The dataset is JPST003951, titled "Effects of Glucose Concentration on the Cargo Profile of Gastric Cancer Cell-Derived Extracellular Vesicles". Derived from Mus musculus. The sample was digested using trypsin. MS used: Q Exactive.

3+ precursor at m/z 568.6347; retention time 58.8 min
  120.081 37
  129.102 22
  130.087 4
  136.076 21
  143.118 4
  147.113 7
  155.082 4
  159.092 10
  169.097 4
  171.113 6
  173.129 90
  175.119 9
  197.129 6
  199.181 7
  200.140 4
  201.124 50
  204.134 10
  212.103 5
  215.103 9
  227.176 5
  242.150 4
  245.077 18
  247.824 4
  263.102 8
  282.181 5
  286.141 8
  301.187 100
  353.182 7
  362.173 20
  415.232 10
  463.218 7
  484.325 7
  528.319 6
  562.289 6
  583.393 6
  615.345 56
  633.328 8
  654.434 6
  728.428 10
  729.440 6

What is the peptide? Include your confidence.
- TVFDVAVDELSLNPGK: almost certain

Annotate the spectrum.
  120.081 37 F immonium
  129.102 22 y1-H2O
  130.087 4 y1-NH3
  136.076 21 ?
  143.118 4 VA-CO internal
  147.113 7 y1
  155.082 4 PG internal
  159.092 10 ?
  169.097 4 ?
  171.113 6 VA internal
  173.129 90 a2
  175.119 9 ?
  197.129 6 ?
  199.181 7 ?
  200.140 4 ?
  201.124 50 b2
  204.134 10 y2
  212.103 5 NP internal
  215.103 9 DV internal
  227.176 5 ?
  242.150 4 ?
  245.077 18 DE internal
  247.824 4 ?
  263.102 8 FD internal
  282.181 5 ?
  286.141 8 DVA internal
  301.187 100 y3
  353.182 7 ?
  362.173 20 VFD internal
  415.232 10 y4
  463.218 7 b4
  484.325 7 ?
  528.319 6 y5
  562.289 6 b5
  583.393 6 ?
  615.345 56 y6
  633.328 8 b6
  654.434 6 ?
  728.428 10 y7
  729.440 6 ?

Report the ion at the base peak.
m/z 301.187 is y3: the last 3 residues (PGK), charge 1+.

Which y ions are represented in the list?
y1, y2, y3, y4, y5, y6 and y7.